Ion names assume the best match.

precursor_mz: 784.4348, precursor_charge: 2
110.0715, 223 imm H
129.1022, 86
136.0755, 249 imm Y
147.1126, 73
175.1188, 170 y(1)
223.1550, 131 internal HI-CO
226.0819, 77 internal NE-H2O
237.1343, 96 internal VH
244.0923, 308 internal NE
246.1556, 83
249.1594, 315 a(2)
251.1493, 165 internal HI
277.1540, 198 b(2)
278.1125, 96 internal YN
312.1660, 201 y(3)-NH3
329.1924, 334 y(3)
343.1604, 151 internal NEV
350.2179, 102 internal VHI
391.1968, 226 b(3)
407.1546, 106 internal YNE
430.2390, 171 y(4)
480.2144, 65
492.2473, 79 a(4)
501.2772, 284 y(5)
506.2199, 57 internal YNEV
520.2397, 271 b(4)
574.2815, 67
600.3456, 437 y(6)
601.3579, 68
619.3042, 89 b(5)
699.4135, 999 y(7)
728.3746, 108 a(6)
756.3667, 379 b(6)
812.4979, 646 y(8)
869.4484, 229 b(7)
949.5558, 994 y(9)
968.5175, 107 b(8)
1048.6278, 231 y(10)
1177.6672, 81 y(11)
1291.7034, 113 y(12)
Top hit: LYNEVHIVVATPGR
Estimated confidence: firm
Modifications: none | Chemical formula: C71H114N20O20 | Theoretical neutral mass: 1566.8518 Da | Precursor error: +2.1 ppm | From protein: Helicase ATP-binding domain-containing protein (PCOR1329_LOCUS14244, A0ABN9QR87)

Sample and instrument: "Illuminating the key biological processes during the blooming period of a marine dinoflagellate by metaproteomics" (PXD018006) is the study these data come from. The sample was prepared from Prorocentrum donghaiense. Sample details: material: cells (field phytoplankton); setting: coastal sea, dinoflagellate bloom area; extract: tryptic peptides, high-pH reversed-phase fraction. Digestion enzyme: trypsin. Spectra were acquired by HCD fragmentation; the instrument was Q Exactive HF.